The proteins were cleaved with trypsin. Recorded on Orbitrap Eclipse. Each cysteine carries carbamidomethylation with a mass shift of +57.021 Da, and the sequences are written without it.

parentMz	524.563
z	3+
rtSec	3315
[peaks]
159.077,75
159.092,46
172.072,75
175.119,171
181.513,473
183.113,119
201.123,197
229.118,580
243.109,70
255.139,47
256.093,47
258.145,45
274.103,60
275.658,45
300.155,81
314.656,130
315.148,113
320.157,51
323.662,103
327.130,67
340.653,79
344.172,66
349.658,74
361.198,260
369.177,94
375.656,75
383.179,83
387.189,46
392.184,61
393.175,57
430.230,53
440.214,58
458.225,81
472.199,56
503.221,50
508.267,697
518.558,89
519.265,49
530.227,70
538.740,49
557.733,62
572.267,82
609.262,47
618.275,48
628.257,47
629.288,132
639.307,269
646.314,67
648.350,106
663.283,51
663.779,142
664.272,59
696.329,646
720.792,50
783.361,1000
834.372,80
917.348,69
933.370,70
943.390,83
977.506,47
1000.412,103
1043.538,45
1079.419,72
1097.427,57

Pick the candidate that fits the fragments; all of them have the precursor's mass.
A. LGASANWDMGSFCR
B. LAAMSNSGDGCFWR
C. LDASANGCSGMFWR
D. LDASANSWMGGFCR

LDASANGCSGMFWR (C).

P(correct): 0.99
Fragment assignments: AS internal at 159.077 | imm W at 159.092 | NG internal at 172.072 | y1 at 175.119 | a2 at 201.123 | b2 at 229.118 | ANG internal at 243.109 | DAS-H2O internal at 256.093 | DAS internal at 274.103 | b3 at 300.155 | y4²⁺ at 320.157 | y2-NH3 at 344.172 | y2 at 361.198 | b4-H2O at 369.177 | y6-H2O²⁺ at 383.179 | b4 at 387.189 | y6²⁺ at 392.184 | a5 at 430.230 | b5-H2O at 440.214 | b5 at 458.225 | y7²⁺ at 472.199 | y3 at 508.267 | precursor-H2O³⁺ at 518.558 | y9²⁺ at 557.733 | b6 at 572.267 | y11-NH3²⁺ at 628.257 | b7 at 629.288 | y4 at 639.307 | y12-H2O²⁺ at 663.283 | y5 at 696.329 | y13-H2O²⁺ at 720.792 | y6 at 783.361 | b10 at 933.370 | y7 at 943.390 | y8 at 1000.412 | y9-NH3 at 1097.427